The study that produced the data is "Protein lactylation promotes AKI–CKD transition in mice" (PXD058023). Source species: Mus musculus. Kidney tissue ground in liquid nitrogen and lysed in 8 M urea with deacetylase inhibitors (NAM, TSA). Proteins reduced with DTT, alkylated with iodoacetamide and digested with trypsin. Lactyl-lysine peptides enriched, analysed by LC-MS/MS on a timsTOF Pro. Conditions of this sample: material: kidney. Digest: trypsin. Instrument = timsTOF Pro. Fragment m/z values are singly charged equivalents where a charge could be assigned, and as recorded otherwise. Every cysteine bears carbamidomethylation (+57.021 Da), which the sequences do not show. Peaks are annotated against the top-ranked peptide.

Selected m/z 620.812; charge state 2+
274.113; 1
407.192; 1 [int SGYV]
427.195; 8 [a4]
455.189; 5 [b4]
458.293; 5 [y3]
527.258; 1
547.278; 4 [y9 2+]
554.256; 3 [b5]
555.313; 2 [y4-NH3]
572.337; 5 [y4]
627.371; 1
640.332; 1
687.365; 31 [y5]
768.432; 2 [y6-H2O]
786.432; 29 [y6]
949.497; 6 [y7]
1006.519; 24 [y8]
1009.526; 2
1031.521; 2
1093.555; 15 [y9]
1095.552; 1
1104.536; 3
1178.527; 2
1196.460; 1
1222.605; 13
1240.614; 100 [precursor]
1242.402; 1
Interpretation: FSGYVDNPK[+86.0368]K
Match confidence: good
PTMs: hydroxyisobutyrylation on K9
Theoretical neutral mass: 1239.6136 Da
Cleavages seen: 7 of 9
From protein: Acyl-coenzyme A synthetase ACSM2, mitochondrial (Acsm2, Q8K0L3)
Protein's organism: Mus musculus
Observed mass: 1239.609 Da
Peptide ends: one end was not made by the enzyme
Order not shown by the fragments: P8-K10